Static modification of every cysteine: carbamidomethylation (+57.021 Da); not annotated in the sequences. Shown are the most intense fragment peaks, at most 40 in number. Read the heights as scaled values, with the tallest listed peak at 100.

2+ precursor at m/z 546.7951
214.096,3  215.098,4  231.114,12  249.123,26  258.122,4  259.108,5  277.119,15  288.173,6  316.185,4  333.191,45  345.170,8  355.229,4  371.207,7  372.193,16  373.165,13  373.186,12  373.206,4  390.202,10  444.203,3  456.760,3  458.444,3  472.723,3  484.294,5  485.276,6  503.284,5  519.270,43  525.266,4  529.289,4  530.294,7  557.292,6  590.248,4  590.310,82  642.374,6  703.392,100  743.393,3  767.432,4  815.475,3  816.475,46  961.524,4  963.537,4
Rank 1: EFLLAWWK
Est. probability: 99%
Other possibilities: none
Modifications: none | Formula: C57H77N11O11 | Monoisotopic mass: 1091.5804 Da | Cleavages seen: 6 of 7 | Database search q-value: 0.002 | Residues the ladder does not order: W7-K8
Peak identities: 249.12: a2 | 258.12: AW internal | 259.11: b2-H2O | 277.12: b2 | 333.19: y2 | 345.17: WW-CO internal | 371.21: LAW internal | 372.19: b3-H2O | 373.17: WW internal | 390.20: b3 | 444.20: AWW internal | 484.29: LLAW internal | 485.28: b4-H2O | 503.28: b4 | 519.27: y3 | 590.31: y4 | 703.39: y5 | 816.48: y6 | 963.54: y7

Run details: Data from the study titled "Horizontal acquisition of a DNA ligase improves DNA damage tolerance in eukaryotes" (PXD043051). The sample was prepared from Adineta vaga. Conditions of this sample: material: whole animal soluble protein extract. Cleaved with trypsin. The instrument was timsTOF Pro.